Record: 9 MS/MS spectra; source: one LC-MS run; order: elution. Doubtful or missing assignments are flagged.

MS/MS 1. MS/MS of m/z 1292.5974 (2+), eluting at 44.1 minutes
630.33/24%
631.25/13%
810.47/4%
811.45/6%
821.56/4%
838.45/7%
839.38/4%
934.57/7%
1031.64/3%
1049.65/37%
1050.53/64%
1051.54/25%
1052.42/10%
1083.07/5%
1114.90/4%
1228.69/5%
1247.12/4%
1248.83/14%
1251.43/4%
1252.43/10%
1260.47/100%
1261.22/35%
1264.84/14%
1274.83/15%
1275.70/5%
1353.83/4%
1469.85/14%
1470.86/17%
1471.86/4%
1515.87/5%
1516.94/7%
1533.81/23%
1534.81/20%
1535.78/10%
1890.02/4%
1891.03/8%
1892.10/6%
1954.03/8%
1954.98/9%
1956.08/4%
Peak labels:
ion	m/z
y11	1533.81
b7	838.45
b9	1050.53
b11	1353.83
y11-18	1515.87
b7-17	821.56
a7	810.47
y4 or b5	630.33
y15 or b16	1954.03
b7 iso1	839.38
b9 iso1	1051.54
y11 iso1	1534.81
Candidates:
- IIENC[+57.0215]AHPDFRPM[+15.9949]LQDYYER as its M+1 isotope [highly likely, 85%]
PTMs: carbamidomethylation on C5 and oxidation on M13
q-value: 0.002

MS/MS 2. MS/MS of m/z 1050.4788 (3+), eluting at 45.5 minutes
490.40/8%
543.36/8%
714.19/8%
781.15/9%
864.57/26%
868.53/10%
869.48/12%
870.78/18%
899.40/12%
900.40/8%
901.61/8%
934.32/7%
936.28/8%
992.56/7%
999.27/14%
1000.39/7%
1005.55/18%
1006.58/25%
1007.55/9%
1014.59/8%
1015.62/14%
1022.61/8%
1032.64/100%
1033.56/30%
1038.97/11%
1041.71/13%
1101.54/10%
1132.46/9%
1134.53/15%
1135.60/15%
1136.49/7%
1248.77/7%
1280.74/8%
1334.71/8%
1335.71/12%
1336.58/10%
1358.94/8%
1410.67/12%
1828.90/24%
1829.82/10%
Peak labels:
ion	m/z
y7	868.53
y8	1005.55
y9	1134.53
y11	1334.71
b7	899.40
b21-18^2	1248.77
b7 iso1	900.40
Candidates:
- FC[+57.0215]QPNHDHLEMPAVHSIEHSFAEC[+57.0215]VR as its M+2 isotope [highly likely, 85%]
PTMs: carbamidomethylation on C2 and carbamidomethylation on C24
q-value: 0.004
Protein match: S-ribosylhomocysteine lyase (luxS, A0A9X5LUC6)

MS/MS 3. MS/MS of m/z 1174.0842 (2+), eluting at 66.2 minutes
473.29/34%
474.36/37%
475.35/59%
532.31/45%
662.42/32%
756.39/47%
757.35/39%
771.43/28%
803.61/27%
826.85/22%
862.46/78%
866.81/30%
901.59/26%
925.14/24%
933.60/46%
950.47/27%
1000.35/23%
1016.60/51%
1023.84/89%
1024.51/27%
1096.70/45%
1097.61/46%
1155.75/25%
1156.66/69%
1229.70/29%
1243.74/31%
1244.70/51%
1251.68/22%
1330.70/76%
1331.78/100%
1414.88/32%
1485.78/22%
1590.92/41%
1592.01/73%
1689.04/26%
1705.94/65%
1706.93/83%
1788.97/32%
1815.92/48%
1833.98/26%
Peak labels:
ion	m/z
y4	532.31
y7	862.46
y8	933.60
y9	1096.70
y10	1243.74
y11	1330.70
y13	1590.92
y14	1705.94
y15	1833.98
y17^2	1023.84
b11	1251.68
b12	1414.88
b13	1485.78
b16	1815.92
y14-17	1689.04
y14 iso1	1706.93
Candidates:
- N[+0.9840]ADVLKDFLSFYASQDEQKK [highly likely, 85%]
- NADVLKDFLSFYASQDEQKK as its M+1 isotope [less likely, 5%]
The 1 Da shift has two readings: isotope or deamidation.
PTMs: deamidation on N1
Precursor error: +6.8 ppm
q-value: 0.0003

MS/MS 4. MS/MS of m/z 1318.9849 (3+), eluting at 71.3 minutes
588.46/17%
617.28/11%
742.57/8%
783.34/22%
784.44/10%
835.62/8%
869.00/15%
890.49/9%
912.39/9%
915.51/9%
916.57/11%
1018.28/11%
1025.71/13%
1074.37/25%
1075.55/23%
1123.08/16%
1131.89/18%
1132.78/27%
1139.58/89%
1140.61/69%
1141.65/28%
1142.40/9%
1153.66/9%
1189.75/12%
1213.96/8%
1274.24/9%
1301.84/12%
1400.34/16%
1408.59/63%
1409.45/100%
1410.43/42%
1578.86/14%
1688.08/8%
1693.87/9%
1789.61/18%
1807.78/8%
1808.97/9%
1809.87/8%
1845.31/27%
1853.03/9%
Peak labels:
ion	m/z
y4	588.46
y7	915.51
y14^2	869.00
y17^2	1018.28
y19^2	1131.89
y20^2	1189.75
y24^2	1408.59
y29^2	1688.08
y32^2	1853.03
b7	783.34
b10	1139.58
b16	1807.78
b22-18^2	1213.96
b19^2 or y18^2	1074.37
b7 iso1	784.44
b10 iso1	1140.61
b16 iso1	1808.97
Candidates:
- HLQAMSDQLDPELVDDLLNAPQ[+0.9840]LTEHDLVDQERR [about even, 45%]
- HLQAMSDQLDPELVDDLLNAPQLTEHDLVDQ[+0.9840]ERR [less likely, 15%]
- HLQAMSDQLDPELVDDLLN[+0.9840]APQLTEHDLVDQERR [less likely, 5%]
The doubt is over which residue is modified.

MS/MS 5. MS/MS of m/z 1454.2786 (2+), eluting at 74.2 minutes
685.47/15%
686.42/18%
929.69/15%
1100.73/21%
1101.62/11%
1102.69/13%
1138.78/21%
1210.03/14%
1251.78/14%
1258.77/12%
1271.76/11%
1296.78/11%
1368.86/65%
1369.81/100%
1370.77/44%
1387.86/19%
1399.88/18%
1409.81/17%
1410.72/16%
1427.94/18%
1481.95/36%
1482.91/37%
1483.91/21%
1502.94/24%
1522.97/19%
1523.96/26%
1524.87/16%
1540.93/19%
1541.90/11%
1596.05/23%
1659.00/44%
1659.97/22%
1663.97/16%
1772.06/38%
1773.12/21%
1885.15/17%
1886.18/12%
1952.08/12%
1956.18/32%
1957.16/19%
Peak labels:
ion	m/z
y7	686.42
y10	929.69
y12	1100.73
b14	1427.94
b15	1540.93
y26-18^2	1251.78
b13-18	1296.78
b14-18	1409.81
b15-18	1522.97
b15-17	1523.96
a14	1399.88
y12 iso1	1101.62
b15-17 iso1	1524.87
b15 iso1	1541.90
Candidates:
- STAQTLLN[+0.9840]QGADIILPVAGNAGN[+0.9840]GALQAVK [less likely, 20%]
- STAQTLLNQGADIILPVAGN[+0.9840]AGN[+0.9840]GALQAVK [less likely, 15%]
- STAQTLLNQ[+0.9840]GADIILPVAGNAGN[+0.9840]GALQAVK [less likely, 10%]
- STAQ[+0.9840]TLLNQGADIILPVAGNAGN[+0.9840]GALQAVK [less likely, 5%]
The doubt is over which residue is modified.

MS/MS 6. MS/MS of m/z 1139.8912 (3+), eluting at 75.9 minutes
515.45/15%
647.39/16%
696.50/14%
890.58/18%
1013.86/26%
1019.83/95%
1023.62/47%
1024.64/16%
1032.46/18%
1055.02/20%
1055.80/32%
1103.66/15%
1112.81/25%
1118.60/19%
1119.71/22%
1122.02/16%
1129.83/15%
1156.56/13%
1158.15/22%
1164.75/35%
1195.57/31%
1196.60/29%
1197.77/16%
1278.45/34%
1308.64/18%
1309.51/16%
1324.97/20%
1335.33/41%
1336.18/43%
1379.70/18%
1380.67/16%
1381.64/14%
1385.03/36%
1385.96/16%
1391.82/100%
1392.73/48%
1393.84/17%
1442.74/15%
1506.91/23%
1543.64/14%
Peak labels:
ion	m/z
y9	1023.62
y11	1195.57
y13	1391.82
y13^2	696.50
y19^2	1019.83
y20^2	1055.02
y21^2	1112.81
y25^2	1335.33
y25^3	890.58
y26^2	1385.03
b12	1308.64
b13	1379.70
b19^2	1013.86
b10-18	1118.60
y9 iso1	1024.64
y11 iso1	1196.60
b12 iso1	1309.51
b13 iso1	1380.67
y13 iso1	1392.73
Candidates:
- TASFEIVDC[+57.0215]LGDAPDIHALPVGN[+0.9840]AGNITAYWK as its M+1 isotope [about even, 45%]
- TASFEIVDC[+57.0215]LGDAPDIHALPVGNAGN[+0.9840]ITAYWK as its M+1 isotope [about even, 45%]

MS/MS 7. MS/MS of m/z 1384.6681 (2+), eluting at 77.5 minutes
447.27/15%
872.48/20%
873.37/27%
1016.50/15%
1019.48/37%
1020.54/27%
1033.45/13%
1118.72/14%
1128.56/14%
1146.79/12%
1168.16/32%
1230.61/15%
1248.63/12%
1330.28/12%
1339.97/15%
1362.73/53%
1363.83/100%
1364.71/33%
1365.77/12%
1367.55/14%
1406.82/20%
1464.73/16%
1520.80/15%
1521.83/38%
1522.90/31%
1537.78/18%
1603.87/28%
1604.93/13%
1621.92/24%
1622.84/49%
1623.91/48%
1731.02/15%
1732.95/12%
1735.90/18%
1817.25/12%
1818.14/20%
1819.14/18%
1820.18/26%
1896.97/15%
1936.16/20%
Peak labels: none made
Candidates: none found

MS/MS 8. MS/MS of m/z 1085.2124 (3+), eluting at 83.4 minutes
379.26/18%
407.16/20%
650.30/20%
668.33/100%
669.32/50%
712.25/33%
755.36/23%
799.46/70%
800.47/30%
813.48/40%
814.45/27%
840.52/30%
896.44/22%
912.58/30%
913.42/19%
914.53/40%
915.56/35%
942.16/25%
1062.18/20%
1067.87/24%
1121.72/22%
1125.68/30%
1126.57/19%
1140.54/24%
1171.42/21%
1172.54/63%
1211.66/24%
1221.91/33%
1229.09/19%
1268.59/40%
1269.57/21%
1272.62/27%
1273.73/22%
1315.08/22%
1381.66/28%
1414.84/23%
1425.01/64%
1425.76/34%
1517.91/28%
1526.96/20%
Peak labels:
ion	m/z
y6	668.33
y7	799.46
y8	912.58
y10	1125.68
y11	1272.62
b4	407.16
b8	813.48
b19^2	942.16
y6-18	650.30
b9-18	896.44
a4	379.26
b9 or y17^2	914.53
y6 iso1	669.32
y7 iso1	800.47
b8 iso1	814.45
y8 iso1	913.42
y10 iso1	1126.57
y11 iso1	1273.73
Candidates:
- DAGYPPLVTPSSQIVGTQAVFNVLMGN[+0.9840]GEYK [more likely than not, 80%]

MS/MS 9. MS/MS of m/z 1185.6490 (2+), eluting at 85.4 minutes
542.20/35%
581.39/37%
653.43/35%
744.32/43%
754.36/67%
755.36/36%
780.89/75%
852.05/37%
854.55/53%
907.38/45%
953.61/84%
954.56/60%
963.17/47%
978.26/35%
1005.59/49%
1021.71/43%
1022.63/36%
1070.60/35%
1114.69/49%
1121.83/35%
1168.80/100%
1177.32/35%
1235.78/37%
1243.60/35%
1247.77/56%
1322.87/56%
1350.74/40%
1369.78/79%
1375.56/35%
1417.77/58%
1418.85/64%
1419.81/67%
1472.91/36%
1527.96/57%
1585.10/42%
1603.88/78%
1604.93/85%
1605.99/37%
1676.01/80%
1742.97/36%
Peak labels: none made
Candidates: none found

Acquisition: The analysed material came from Cutibacterium granulosum DSM 20700. Protein cleavage by trypsin. Run on Orbitrap Fusion Lumos, fragmented with CID. Fragment m/z values are accurate only to about 0.5.